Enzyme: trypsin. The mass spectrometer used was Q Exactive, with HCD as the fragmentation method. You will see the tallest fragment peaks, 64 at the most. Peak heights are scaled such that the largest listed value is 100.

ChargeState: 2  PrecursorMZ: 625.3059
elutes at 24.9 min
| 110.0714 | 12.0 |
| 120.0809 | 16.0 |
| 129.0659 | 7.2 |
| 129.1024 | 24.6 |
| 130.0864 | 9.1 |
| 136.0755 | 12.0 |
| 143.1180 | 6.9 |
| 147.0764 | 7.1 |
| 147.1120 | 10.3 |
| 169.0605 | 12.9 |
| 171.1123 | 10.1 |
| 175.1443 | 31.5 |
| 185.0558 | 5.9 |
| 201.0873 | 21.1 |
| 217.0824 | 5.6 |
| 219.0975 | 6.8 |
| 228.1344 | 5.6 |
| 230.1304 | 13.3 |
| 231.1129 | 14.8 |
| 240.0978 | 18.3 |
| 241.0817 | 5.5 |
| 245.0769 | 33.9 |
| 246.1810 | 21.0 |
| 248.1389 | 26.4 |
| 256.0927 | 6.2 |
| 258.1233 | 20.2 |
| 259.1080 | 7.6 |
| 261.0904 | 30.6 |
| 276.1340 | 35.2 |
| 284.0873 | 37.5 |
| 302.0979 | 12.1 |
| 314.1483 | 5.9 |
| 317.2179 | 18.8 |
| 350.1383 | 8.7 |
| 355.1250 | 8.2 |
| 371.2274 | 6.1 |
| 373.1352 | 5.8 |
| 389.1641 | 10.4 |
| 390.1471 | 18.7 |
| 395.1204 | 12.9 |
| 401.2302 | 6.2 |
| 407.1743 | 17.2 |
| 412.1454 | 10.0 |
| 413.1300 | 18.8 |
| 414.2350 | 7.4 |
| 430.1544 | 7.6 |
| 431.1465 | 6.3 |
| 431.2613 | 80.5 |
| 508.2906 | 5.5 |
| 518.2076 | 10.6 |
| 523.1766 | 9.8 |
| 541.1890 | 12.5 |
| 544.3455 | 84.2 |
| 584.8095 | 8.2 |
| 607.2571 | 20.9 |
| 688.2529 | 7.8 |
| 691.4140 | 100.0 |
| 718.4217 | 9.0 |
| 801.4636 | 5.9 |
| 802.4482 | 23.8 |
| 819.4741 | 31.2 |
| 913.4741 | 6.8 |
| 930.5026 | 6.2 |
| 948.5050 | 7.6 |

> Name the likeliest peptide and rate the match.
N[+0.9840]EGEKM[+15.9949]IIGNK
P(correct): 99%

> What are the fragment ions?
y(1)-H2O 129.1024
y(1)-NH3 130.0864
y(1) 147.1120
a(2) 217.0824
b(2) 245.0769
b(3)-H2O 284.0873
b(3) 302.0979
b(4)-H2O 413.1300
y(4)-NH3 414.2350
y(4) 431.2613
y(5) 544.3455
y(7)-NH3 802.4482
y(7) 819.4741
y(8)-H2O 930.5026

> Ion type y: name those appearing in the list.
y1, y4, y5 and y7.

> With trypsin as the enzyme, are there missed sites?
1 skipped, after K5.

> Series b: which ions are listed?
b2 and b3.